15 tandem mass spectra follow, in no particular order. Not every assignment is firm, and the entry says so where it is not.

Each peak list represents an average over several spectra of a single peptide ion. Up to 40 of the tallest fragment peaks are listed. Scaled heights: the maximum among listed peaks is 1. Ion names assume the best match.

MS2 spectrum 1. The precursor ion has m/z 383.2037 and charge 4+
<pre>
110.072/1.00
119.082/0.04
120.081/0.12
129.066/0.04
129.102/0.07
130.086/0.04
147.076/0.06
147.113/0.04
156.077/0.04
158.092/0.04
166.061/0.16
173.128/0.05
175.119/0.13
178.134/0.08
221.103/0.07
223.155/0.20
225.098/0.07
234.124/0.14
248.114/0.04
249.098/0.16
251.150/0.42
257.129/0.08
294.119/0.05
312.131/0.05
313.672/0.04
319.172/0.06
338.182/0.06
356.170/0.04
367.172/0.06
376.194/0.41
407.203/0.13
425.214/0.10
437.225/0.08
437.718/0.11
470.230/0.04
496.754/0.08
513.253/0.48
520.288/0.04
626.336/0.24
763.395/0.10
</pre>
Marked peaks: 175.12 -> y1+; 319.17 -> y3+; 376.19 -> y4+; 513.25 -> y5+; 257.13 -> y5++; 626.34 -> y6+; 313.67 -> y6++; 763.40 -> y7+; 496.75 -> y9++; 251.15 -> b2+; 338.18 -> b3+; 425.21 -> b4+; 158.09 -> y1-NH3+; 437.23 -> y8-H2O++; 437.72 -> y8-NH3++; 407.20 -> b4-H2O+; 520.29 -> b5-H2O+; 223.16 -> a2+; 225.10 -> internal-HS; 294.12 -> internal-HSS-H2O; 312.13 -> internal-HSS; 367.17 -> internal-TQH; 110.07 -> immonium H
Best hit: LHSSLTQHLHGGSR
Confidence: near certain, 99%
Bonds covered: 10 of 13
Order not shown by the fragments: L1-H2, T6-Q7, G12-S13

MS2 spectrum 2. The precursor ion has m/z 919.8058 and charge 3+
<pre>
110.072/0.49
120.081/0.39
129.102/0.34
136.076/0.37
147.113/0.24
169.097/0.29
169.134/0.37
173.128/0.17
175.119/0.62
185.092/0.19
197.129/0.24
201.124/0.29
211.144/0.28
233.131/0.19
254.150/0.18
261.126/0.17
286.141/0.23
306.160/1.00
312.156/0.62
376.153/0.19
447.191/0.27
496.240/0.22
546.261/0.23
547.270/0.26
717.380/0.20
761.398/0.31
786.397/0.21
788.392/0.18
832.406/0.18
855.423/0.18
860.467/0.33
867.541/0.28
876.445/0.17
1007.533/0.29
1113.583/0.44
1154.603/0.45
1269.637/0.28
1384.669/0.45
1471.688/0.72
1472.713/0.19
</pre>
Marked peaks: 175.12 -> y1+; 306.16 -> y2+; 761.40 -> y6+; 860.47 -> y7+; 1007.53 -> y8+; 1154.60 -> y9+; 1269.64 -> y10+; 1384.67 -> y11+; 1471.69 -> y12+; 120.08 -> immonium F; 1472.71 -> y12+ isotope
Best hit: KNGVFTDRVGVLSN(deam)DFFVNLLDMR
Confidence: likely, 70%
Could also be: KN(deam)GVFTDRVGVLSNDFFVNLLDMR [long shot, 20%]
These differ only in where the modification sits.

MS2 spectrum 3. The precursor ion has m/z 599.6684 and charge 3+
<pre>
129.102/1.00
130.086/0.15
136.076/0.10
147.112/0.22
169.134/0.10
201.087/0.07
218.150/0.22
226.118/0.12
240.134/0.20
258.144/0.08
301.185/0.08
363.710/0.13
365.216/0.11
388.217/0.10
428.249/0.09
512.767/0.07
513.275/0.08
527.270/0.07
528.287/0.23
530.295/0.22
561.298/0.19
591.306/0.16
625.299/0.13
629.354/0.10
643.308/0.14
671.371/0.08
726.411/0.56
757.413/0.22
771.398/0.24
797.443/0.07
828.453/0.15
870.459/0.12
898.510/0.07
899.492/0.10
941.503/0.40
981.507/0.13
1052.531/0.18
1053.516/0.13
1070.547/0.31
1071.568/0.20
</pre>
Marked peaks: 147.11 -> y1+; 301.19 -> y3+; 388.22 -> y4+; 530.30 -> y6+; 629.35 -> y7+; 726.41 -> y8+; 363.71 -> y8++; 797.44 -> y9+; 898.51 -> y10+; 561.30 -> b5+; 757.41 -> b7+; 828.45 -> b8+; 899.49 -> b9+; 1071.57 -> b11+; 129.10 -> y1-H2O+; 130.09 -> y1-NH3+; 513.28 -> y6-NH3+; 136.08 -> immonium Y
Best hit: KPYTAPVAATAPVAASGPK
Confidence: near certain, 99%
Bonds covered: 11 of 18
Order not shown by the fragments: K1-A5, P6-V7, G17-P18

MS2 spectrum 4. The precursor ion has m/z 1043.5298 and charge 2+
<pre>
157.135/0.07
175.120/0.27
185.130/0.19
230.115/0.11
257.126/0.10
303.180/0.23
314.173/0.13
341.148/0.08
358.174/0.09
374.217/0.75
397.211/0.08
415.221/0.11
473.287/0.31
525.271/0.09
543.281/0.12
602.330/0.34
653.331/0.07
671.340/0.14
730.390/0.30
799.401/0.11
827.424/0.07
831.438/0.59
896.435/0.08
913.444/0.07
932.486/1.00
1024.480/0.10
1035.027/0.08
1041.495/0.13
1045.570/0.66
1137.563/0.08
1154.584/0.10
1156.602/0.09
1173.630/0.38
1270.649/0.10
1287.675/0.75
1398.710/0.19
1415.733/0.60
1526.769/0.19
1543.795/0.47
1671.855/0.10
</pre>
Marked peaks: 175.12 -> y1+; 303.18 -> y2+; 374.22 -> y3+; 473.29 -> y4+; 602.33 -> y5+; 730.39 -> y6+; 831.44 -> y7+; 932.49 -> y8+; 1045.57 -> y9+; 1173.63 -> y10+; 1287.68 -> y11+; 1415.73 -> y12+; 1543.80 -> y13+; 1671.86 -> y14+; 185.13 -> b2+; 314.17 -> b3+; 415.22 -> b4+; 543.28 -> b5+; 671.34 -> b6+; 799.40 -> b7+; 913.44 -> b8+; 1041.50 -> b9+; 1154.58 -> b10+; 1156.60 -> y10-NH3+; 1270.65 -> y11-NH3+; 1398.71 -> y12-NH3+; 1526.77 -> y13-NH3+; 827.42 -> y14-H2O++; 397.21 -> b4-H2O+; 525.27 -> b5-H2O+; 653.33 -> b6-H2O+; 1024.48 -> b9-NH3+; 1137.56 -> b10-NH3+; 157.14 -> a2+; 1035.03 -> parent-NH3++; 230.12 -> internal-TQ; 257.13 -> internal-QQ; 358.17 -> internal-TQQ
Best hit: LAETQQQNQLTTQEVAQR
Confidence: near certain, 99%
Bonds covered: 16 of 17
Order not shown by the fragments: L1-A2

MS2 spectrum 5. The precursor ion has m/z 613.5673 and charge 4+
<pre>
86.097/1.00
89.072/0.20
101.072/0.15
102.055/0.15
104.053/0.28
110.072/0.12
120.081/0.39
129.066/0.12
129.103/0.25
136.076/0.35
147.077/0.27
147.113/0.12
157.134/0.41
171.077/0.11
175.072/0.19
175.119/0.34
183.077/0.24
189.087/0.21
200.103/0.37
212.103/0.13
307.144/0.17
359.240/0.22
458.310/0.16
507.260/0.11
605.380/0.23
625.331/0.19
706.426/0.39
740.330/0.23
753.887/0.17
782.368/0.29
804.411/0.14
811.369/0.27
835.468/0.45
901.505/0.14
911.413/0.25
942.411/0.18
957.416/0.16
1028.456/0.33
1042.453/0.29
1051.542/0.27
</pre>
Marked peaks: 175.12 -> y1+; 359.24 -> y3+; 458.31 -> y4+; 625.33 -> y11++; 753.89 -> y14++; 804.41 -> y15++; 86.10 -> immonium L/I; 101.07 -> immonium Q; 102.06 -> immonium E; 120.08 -> immonium F
Best hit: KTN(deam)DTLAVTGEAFSRQESGVALR
Confidence: very likely, 90%
Bonds covered: 6 of 22
Order not shown by the fragments: K1-V8, G10-A12, F13-G19, A21-L22

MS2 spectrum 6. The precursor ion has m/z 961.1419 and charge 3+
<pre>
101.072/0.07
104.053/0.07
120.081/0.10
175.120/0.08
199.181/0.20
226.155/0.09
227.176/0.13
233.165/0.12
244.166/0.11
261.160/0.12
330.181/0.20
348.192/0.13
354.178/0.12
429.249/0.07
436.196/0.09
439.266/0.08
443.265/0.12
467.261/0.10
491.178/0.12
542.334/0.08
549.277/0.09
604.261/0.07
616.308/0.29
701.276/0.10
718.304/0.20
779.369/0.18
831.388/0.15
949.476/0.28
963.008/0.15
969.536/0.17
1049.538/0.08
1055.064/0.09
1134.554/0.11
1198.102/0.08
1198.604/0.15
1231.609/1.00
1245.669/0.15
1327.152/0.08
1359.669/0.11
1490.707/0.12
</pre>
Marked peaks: 175.12 -> y1+; 436.20 -> y3+; 549.28 -> y4+; 779.37 -> y6+; 949.48 -> y8+; 1134.55 -> y10+; 1231.61 -> y11+; 616.31 -> y11++; 1359.67 -> y12+; 1490.71 -> y13+; 261.16 -> b2+; 348.19 -> b3+; 330.18 -> b3-H2O+; 443.27 -> b4-H2O+; 542.33 -> b5-H2O+; 233.17 -> a2+; 491.18 -> internal-PDYD; 604.26 -> internal-PDYDL; 101.07 -> immonium Q; 104.05 -> immonium M; 120.08 -> immonium F
Best hit: LFSIVPDYDLN(deam)IMQPGQGLTEITC(cam)R
Confidence: very likely, 90%
Bonds covered: 11 of 24
Order not shown by the fragments: L1-F2, I4-I12, G16-Q17, G18-L19, T20-E21, T23-C24

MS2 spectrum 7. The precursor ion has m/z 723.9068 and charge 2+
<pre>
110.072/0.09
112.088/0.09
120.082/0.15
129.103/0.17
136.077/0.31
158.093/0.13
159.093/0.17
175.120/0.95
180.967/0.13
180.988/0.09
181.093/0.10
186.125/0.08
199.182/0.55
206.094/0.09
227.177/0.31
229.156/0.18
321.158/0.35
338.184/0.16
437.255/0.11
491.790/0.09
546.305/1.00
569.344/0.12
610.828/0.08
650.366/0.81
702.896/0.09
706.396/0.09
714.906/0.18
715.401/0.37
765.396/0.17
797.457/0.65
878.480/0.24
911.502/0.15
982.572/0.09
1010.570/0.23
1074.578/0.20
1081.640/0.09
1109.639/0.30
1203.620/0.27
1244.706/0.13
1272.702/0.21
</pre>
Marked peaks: 175.12 -> y1+; 338.18 -> y2+; 437.26 -> y3+; 650.37 -> y5+; 765.40 -> y6+; 878.48 -> y7+; 546.31 -> y9++; 610.83 -> y10++; 227.18 -> b2+; 569.34 -> b5+; 797.46 -> b7+; 911.50 -> b8+; 1010.57 -> b9+; 1109.64 -> b10+; 1272.70 -> b11+; 158.09 -> y1-NH3+; 321.16 -> y2-NH3+; 1074.58 -> y9-NH3+; 1203.62 -> y10-NH3+; 199.18 -> a2+; 982.57 -> a9+; 1081.64 -> a10+; 1244.71 -> a11+; 714.91 -> parent-H2O++; 715.40 -> parent-NH3++; 112.09 -> immonium R-NH3; 136.08 -> immonium Y
Best hit: LLEGRLDNVVYR
Confidence: near certain, 99%
Bonds covered: 9 of 11
Order not shown by the fragments: G4-R5

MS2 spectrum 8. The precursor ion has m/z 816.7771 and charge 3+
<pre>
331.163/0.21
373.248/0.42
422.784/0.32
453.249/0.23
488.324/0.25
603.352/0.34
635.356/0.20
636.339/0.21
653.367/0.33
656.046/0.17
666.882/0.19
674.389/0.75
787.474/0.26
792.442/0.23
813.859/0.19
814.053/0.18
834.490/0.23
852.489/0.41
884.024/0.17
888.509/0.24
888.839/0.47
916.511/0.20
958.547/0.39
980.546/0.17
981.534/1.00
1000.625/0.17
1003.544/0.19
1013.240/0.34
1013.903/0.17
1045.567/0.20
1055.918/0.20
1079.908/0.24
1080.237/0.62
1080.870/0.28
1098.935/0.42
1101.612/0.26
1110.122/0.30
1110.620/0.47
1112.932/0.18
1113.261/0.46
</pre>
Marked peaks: 331.16 -> y3+; 834.49 -> b17++; 884.02 -> b18++; 1110.12 -> b22++; 1101.61 -> b22-NH3++; 1110.62 -> b22++ isotope
Best hit: LKGSLGELKQLSGLSGVVMGYTPN
Confidence: toss-up, 60%
Could also be: anything else [toss-up, 40%]

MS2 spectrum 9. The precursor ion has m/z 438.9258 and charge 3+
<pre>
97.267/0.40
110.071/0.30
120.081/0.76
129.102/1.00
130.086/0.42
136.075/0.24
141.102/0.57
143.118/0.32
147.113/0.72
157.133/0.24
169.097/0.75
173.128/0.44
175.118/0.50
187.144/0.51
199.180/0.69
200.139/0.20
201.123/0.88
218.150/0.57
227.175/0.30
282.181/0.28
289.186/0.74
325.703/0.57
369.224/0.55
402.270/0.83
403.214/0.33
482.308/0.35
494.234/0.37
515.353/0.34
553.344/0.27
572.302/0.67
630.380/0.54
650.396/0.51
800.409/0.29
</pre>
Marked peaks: 147.11 -> y1+; 218.15 -> y2+; 289.19 -> y3+; 402.27 -> y4+; 515.35 -> y5+; 630.38 -> y6+; 572.30 -> b6+; 800.41 -> b8+; 129.10 -> y1-H2O+; 130.09 -> y1-NH3+; 200.14 -> y2-H2O+; 201.12 -> y2-NH3+
Best hit: KLADSGLN(deam)IIAAK
Confidence: near certain, 99%
Bonds covered: 7 of 12
Order not shown by the fragments: K1-G6

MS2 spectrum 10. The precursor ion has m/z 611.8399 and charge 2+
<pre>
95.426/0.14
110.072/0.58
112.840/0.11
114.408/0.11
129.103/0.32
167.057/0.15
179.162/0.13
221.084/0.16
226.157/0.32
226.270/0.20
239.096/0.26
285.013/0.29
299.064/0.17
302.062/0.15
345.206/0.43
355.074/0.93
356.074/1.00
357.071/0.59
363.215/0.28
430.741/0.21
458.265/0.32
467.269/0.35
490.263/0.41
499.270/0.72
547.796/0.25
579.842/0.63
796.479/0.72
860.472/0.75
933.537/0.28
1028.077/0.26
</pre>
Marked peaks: 860.47 -> y8+; 430.74 -> y8++; 499.27 -> y9++; 547.80 -> y10++; 226.16 -> b2+; 363.22 -> b3+; 796.48 -> y8-CH4SO+; 933.54 -> y9-CH4SO+; 467.27 -> y9-CH4SO++; 490.26 -> y9-H2O++; 345.21 -> b3-H2O+; 579.84 -> parent-CH4SO++; 110.07 -> immonium H
Best hit: KPHPGM(ox)LLSAR
Confidence: very likely, 90%
Bonds covered: 3 of 10
Order not shown by the fragments: P4-R11

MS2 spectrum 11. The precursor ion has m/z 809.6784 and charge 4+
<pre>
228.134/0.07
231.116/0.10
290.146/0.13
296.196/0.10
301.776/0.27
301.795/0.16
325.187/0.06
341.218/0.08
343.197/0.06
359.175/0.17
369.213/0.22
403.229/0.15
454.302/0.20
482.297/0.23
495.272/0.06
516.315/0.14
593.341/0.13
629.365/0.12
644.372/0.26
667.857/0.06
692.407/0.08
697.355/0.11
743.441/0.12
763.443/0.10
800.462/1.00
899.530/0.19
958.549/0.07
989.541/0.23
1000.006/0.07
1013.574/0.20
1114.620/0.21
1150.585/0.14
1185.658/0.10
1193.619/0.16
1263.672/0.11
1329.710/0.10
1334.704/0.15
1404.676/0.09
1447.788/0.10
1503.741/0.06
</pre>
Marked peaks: 290.15 -> y2+; 403.23 -> y3+; 516.32 -> y4+; 644.37 -> y5+; 743.44 -> y6+; 800.46 -> y7+; 899.53 -> y8+; 1013.57 -> y9+; 1114.62 -> y10+; 1185.66 -> y11+; 1329.71 -> y13+; 343.20 -> b4+; 325.19 -> b4-H2O+; 228.13 -> internal-VQ; 341.22 -> internal-VQI; 454.30 -> internal-VQIL
Best hit: LGTAIDAAHTN(deam)VLALQSSAAGSATNVGVQILDR
Confidence: very likely, 90%
Bonds covered: 12 of 32
Order not shown by the fragments: L1-A4, I5-A20, G21-S22, D32-R33

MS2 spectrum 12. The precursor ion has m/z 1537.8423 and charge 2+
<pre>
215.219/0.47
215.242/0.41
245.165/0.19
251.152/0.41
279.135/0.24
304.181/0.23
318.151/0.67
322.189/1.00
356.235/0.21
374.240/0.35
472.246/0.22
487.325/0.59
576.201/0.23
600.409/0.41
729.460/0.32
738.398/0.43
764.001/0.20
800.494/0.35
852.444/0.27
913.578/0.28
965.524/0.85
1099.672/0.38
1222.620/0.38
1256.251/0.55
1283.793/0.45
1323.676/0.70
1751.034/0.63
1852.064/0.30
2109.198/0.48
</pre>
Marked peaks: 374.24 -> y3+; 487.33 -> y4+; 600.41 -> y5+; 729.46 -> y6+; 800.49 -> y7+; 913.58 -> y8+; 1099.67 -> y10+; 1283.79 -> y12+; 251.15 -> b2+; 322.19 -> b3+; 738.40 -> b7+; 852.44 -> b8+; 965.52 -> b9+; 1222.62 -> b12+; 1323.68 -> b13+; 356.24 -> y3-H2O+; 304.18 -> b3-H2O+
Best hit: LHAPVGYNIGAETPQ(deam)EIAISVLAEILQVK
Confidence: very likely, 90%
Could also be: LHAPVGYN(deam)IGAETPQEIAISVLAEILQVK [long shot, 10%]
These differ only in where the modification sits.
Bonds covered: 15 of 28
Order not shown by the fragments: L1-H2, P4-Y7, G10-E12, P14-I17, A18-I19, S20-V21, Q27-K29

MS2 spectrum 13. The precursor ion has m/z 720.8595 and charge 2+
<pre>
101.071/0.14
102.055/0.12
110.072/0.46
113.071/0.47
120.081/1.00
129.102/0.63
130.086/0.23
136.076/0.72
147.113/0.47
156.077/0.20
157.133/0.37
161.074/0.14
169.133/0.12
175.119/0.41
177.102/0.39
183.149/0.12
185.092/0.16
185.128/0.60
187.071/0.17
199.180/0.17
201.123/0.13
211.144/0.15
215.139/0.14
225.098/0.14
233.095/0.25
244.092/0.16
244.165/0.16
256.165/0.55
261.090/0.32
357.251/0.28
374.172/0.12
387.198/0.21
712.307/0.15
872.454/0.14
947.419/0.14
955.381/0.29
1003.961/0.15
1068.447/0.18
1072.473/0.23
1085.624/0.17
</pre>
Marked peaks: 156.08 -> y1+; 1072.47 -> y9+; 185.13 -> b2+; 256.17 -> b3+; 872.45 -> b8+; 157.13 -> a2+; 102.06 -> immonium E; 110.07 -> immonium H
Best hit: LAAITDWTAENVH
Confidence: very likely, 90%
Bonds covered: 5 of 12
Order not shown by the fragments: L1-A2, T5-T8, A9-V12

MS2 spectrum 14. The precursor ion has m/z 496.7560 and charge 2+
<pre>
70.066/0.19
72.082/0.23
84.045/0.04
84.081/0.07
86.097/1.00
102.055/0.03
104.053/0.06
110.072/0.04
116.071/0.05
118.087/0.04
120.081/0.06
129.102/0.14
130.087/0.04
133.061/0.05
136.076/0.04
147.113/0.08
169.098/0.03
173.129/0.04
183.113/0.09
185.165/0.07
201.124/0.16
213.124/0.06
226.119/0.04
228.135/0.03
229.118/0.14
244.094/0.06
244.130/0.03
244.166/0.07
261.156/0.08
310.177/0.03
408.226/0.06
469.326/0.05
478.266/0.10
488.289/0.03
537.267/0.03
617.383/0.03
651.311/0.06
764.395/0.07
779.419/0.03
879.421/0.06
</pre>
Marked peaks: 147.11 -> y1+; 261.16 -> y2+; 408.23 -> y3+; 537.27 -> y4+; 651.31 -> y5+; 764.40 -> y6+; 879.42 -> y7+; 229.12 -> b2+; 129.10 -> y1-H2O+; 130.09 -> y1-NH3+; 244.13 -> y2-NH3+; 201.12 -> a2+; 228.14 -> internal-LN; 244.09 -> internal-NE; 84.05 -> immonium E-H2O; 84.08 -> immonium K-NH3; 86.10 -> immonium L/I; 102.06 -> immonium E; 120.08 -> immonium F
Best hit: LDLNEFNK
Confidence: near certain, 99%
Bonds covered: 7 of 7
Order not shown by the fragments: none

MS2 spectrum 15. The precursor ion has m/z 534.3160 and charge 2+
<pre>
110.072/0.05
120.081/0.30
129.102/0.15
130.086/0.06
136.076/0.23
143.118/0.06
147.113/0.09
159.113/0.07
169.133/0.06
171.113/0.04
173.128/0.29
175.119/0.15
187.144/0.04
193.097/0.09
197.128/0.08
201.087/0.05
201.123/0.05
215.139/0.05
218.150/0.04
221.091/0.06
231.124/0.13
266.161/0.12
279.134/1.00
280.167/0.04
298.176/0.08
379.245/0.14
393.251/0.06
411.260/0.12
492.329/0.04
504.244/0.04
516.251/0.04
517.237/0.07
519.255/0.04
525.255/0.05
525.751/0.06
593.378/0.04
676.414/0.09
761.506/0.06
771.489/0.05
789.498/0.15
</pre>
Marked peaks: 279.13 -> y2+; 266.16 -> b2+; 676.41 -> b6+; 789.50 -> b7+; 771.49 -> b7-H2O+; 761.51 -> a7+; 280.17 -> internal-PVT-H2O; 298.18 -> internal-PVT; 411.26 -> internal-PVTL; 110.07 -> immonium H; 136.08 -> immonium Y
Best hit: KHPVTLLPY
Confidence: very likely, 90%
Bonds covered: 3 of 8
Order not shown by the fragments: K1-H2, P3-L6, P8-Y9

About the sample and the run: Sampled organism(s): Escherichia coli. Fragmented by HCD.